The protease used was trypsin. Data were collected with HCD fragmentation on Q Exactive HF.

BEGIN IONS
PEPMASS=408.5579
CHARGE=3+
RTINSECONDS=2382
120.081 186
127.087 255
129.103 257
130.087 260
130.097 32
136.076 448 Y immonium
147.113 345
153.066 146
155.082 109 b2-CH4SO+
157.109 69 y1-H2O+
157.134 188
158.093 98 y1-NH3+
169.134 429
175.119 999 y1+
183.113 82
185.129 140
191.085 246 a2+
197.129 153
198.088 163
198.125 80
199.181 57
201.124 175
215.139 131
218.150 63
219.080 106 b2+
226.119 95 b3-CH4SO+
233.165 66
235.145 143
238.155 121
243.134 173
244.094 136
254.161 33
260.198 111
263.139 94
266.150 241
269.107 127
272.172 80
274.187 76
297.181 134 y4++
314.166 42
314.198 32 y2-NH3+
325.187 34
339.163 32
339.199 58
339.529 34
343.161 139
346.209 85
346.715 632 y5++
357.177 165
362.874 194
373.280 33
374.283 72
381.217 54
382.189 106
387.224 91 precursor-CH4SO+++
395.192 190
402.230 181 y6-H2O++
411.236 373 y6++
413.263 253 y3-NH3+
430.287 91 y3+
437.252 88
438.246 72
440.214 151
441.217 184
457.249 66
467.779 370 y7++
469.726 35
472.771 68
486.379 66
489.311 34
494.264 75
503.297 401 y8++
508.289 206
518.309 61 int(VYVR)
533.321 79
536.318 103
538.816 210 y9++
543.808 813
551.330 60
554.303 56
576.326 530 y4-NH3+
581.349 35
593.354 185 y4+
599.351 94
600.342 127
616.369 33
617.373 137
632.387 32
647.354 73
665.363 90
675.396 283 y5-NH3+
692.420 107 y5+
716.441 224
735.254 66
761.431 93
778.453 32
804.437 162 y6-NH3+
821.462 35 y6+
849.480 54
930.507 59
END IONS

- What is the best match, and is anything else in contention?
  M(ox)AALEVYVRR
Confidence: very strong
Other possibilities: none in contention

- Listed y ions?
  y1, y3, y4, y5, y6, y7, y8 and y9.

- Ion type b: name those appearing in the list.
  b2.

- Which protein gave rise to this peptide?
  Acetyl-CoA carboxylase 1 (ACACA, Q13085), residues 1147 to 1156.